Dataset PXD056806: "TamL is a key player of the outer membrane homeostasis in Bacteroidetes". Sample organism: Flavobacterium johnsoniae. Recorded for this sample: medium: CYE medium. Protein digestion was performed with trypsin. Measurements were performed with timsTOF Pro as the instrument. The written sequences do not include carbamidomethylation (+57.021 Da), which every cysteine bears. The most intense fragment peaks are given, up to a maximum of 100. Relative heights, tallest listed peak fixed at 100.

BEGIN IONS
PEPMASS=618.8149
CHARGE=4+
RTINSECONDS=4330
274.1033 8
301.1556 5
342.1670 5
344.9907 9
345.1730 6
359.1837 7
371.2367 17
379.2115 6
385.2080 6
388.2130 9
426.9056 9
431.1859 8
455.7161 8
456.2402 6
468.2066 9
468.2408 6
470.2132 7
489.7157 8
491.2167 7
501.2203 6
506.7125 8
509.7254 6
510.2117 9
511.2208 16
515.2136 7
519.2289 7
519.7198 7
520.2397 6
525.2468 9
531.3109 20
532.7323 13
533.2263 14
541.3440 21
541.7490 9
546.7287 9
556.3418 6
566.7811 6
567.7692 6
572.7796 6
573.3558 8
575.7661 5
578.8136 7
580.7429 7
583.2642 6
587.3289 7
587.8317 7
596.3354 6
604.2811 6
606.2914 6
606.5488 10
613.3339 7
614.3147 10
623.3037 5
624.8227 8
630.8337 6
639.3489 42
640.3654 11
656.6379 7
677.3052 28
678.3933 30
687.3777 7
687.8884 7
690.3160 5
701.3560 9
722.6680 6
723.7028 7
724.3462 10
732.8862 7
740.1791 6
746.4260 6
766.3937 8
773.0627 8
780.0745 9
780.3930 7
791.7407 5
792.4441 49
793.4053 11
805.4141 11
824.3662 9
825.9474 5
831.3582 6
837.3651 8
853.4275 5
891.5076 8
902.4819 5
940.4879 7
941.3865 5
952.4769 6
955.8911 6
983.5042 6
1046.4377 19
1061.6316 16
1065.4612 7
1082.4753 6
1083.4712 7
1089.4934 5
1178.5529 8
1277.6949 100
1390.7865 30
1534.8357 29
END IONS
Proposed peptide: TGFSHFFNGSISEGLVNHAVRPV
Confidence in the match: 99%
Modified residues: none
Molecular formula: C112H166N32O32
Monoisotopic mass: 2471.2346 Da
Error: -1.7 ppm
Bond coverage: 11 of 22
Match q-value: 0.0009
Protein's organism: Flavobacterium johnsoniae
Neutral mass: 2471.230 Da
Cleavage: one end was not made by the enzyme
Peak annotations: y3 = 371.2367, y5 = 541.3440, y6 = 678.3933, y7 = 792.4441, y8 = 891.5076, y10 = 1061.6316, y10++ = 531.3109, y12 = 1277.6949, y12++ = 639.3489, y13 = 1390.7865, y15 = 1534.8357, b6 = 677.3052, b7 = 824.3662, b10 = 1082.4753, y7-NH3++ = 388.2130, y11-NH3++ = 587.3289, y12-NH3++ = 630.8337, y13-NH3++ = 687.3777, b9-NH3++ = 489.7157, b10-NH3 = 1065.4612, b10-H2O++ = 532.7323, b10-NH3++ = 533.2263, precursor-H2O++++ = 614.3147, internal SEG = 274.1033, internal GSIS = 345.1730, y11-NH3++ isotope = 587.8317, b10 isotope = 1083.4712